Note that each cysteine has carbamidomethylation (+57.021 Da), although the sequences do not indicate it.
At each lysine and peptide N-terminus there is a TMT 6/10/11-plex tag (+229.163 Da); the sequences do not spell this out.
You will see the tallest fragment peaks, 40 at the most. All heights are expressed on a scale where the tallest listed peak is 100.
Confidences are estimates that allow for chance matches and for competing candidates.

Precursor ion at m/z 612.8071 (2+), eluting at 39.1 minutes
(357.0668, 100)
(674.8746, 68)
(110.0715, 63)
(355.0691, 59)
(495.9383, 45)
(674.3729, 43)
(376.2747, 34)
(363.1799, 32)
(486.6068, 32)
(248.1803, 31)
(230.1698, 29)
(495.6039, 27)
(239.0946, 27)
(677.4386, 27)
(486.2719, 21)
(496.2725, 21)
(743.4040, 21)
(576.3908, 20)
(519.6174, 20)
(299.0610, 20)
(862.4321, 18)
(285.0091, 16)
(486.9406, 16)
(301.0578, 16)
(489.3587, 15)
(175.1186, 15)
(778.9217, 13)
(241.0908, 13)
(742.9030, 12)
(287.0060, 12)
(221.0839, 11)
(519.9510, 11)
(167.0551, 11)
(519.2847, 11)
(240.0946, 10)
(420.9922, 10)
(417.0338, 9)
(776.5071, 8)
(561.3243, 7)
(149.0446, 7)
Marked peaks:
- y1, 175.1186
- y3, 363.1799
- b3, 561.3243
- b5, 862.4321
- tag ion, 230.1698
Candidates:
#1 SMIWDMGR (probable, 90%)
Elemental formula: C50[13C]4H86N13[15N]O14S2
Calculated monoisotopic mass: 1223.5994 Da
Explained intensity: 10%
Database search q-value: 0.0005
Observed mass: 1223.600 Da
Stretches of unproven order: S1-I3, W4-D5, M6-G7

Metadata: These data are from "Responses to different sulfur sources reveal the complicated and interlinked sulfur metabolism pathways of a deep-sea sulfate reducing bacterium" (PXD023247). Source organism: Oceanidesulfovibrio marinus. Sample conditions: run type: fraction series; strain: CS1; material: cells. Cleavage enzyme: trypsin. Spectra from Q Exactive Plus, fragmentation method HCD.